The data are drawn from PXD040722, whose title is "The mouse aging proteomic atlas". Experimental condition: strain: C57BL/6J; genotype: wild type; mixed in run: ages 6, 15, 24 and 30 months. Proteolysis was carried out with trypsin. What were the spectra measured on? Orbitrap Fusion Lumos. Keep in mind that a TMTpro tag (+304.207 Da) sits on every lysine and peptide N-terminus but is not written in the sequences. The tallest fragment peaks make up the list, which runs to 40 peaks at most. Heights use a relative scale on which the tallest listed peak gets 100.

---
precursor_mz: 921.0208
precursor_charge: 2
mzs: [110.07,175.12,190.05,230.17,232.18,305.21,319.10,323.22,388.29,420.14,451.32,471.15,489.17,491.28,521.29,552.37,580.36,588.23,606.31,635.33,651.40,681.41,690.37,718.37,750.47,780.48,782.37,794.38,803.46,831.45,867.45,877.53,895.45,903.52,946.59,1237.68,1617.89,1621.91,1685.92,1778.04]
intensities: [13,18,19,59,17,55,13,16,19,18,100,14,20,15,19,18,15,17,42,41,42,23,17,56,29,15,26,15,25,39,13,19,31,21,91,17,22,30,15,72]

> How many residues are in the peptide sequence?
Number of residues: 11.

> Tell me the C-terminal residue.
Lysine, written K.

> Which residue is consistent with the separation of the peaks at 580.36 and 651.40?
The distance between the peaks is 71.04, which fits the residue mass of alanine (A), 71.04.

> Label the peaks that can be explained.
451.32 -> y1 | 580.36 -> y2 | 651.40 -> y3 | 750.47 -> y4 | 946.59 -> y6 | 521.29 -> b2 | 635.33 -> b3 | 782.37 -> b4 | 895.45 -> b5 | 718.37 -> b4-CH4SO | 831.45 -> b5-CH4SO | 305.21 -> tag ion

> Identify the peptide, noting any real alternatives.
SENM[+15.9949]IPVVAEK
Certainty: confident